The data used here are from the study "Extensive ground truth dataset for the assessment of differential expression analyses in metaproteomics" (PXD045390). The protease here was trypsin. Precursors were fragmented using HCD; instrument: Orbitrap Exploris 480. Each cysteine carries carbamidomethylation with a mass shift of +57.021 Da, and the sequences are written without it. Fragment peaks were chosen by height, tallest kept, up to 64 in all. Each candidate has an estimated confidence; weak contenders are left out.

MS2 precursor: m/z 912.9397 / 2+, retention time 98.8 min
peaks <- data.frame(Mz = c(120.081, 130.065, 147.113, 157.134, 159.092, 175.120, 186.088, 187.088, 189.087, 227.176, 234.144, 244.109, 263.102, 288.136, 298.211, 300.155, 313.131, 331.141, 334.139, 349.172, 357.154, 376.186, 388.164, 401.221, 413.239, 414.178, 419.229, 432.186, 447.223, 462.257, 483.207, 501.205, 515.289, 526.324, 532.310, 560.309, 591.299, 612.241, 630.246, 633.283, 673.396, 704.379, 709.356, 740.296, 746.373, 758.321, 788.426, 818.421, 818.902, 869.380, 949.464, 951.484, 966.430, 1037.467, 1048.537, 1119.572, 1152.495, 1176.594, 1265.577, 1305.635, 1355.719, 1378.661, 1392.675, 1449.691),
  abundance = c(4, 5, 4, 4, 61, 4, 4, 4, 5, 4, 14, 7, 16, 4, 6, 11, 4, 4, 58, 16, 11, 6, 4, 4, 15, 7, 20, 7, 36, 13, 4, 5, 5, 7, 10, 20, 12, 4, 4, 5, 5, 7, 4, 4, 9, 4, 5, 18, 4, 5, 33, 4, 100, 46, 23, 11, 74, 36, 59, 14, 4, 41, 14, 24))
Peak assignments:
immonium F: 120.08
y1: 175.12
internal-IL: 227.18
b2: 263.10
internal-AIL: 298.21
internal-DAI: 300.16
b3: 334.14
internal-DAIL: 413.24
a4: 419.23
b4: 447.22
a5: 532.31
b5: 560.31
b6: 673.40
y14^2+: 746.37
b7: 788.43
y8: 869.38
y9: 966.43
y10: 1037.47
y11: 1152.50
y12: 1265.58
y13: 1378.66
Call: FDAILLDAPCSSTGTTR
Reliability: 99%
Other possibilities: none in contention
Chemical formula: C77H125N21O28S | Monoisotopic mass: 1823.8724 Da | Mass error: -4.1 ppm | Explained intensity: 56% | Cleavages seen: 9 of 16 | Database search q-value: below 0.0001 | Observed mass: 1823.865 Da
Probably co-isolated: STWGSEGAVMNLEIDSK (2+, m/z 912.42): y1 147.11, b2 189.09, y2 234.14, y3 349.17, b4 432.19, y4 462.26, y5 591.30, y6 704.38, y7 818.42, y8 949.46, y9 1048.54, y10 1119.57, y11 1176.59, y12 1305.64, y13 1392.68, y14 1449.69